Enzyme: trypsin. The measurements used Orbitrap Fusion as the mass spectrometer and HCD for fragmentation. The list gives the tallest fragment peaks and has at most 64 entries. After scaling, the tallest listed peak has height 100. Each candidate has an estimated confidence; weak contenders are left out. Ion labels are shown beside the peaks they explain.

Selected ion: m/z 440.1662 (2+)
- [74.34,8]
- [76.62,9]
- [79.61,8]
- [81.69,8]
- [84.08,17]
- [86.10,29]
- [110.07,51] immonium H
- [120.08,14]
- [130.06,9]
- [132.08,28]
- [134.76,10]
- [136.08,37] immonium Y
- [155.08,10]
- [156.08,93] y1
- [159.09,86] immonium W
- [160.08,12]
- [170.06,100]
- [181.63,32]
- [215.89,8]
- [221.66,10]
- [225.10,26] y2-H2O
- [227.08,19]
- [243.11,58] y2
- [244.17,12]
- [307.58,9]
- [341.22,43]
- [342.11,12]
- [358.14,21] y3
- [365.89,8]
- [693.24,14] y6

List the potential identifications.
WGDYDSH - firm, 98%

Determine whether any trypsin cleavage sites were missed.
There are none.

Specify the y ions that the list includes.
y1, y2, y3 and y6.

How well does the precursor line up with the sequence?
Referenced to the computed m/z of 440.1670, the error is -1.9 ppm.

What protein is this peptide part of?
Pre-mRNA-processing-splicing factor 8A (PRP8A, Q9SSD2), residues 1692 to 1698; it is shared, with other genes numbering 7.